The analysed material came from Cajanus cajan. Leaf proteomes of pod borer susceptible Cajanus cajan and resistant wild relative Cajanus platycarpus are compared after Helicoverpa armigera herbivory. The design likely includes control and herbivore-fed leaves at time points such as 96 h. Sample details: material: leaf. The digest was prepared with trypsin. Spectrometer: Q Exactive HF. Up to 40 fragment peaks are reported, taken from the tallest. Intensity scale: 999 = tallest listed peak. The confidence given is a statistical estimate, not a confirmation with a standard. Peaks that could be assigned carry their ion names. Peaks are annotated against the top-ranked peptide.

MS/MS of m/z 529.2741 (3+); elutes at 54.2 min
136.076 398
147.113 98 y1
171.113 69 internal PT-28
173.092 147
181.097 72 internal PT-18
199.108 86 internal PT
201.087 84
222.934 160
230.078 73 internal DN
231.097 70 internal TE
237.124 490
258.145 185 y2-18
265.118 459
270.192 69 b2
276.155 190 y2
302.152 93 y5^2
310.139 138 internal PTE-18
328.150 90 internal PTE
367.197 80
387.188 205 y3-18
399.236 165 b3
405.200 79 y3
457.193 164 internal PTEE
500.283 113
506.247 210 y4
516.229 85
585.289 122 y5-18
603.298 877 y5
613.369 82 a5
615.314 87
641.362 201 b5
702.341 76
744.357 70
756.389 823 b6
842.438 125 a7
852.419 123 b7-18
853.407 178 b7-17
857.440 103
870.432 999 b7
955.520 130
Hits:
1) RLEELDNLPTEEK, 0.99
Modifications: none; Calculated monoisotopic mass: 1584.7995 Da; Error: +0.6 ppm; Explained intensity: 69%; Backbone bonds with an ion: 10 of 12; Source protein: fructose-bisphosphatase (KK1_023618, A0A151T296); Precursor neutral mass: 1584.800 Da